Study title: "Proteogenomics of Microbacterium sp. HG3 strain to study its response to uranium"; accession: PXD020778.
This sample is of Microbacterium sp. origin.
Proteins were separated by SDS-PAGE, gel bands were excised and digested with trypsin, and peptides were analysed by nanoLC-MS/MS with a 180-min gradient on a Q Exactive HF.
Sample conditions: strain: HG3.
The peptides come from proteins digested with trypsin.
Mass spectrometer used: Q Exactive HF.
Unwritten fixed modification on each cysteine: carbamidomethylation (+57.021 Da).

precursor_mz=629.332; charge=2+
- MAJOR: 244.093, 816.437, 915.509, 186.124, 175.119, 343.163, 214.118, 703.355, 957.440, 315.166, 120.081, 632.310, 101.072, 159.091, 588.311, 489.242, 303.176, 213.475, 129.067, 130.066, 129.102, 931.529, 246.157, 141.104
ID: GADVVIAWAEAR (very strong)
Modifications: none; Theoretical neutral mass: 1256.6513 Da; Bond coverage: 8 of 11; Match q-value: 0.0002; Order taken from the database: G1-A2, W8-E10
Peak labels: y1 175.119, y2 246.157, y5 632.310, y6 703.355, y7 816.437, y8 915.509, b2 129.067, b3 244.093, b4 343.163, a2 101.072, a4 315.166, Imm-W 159.091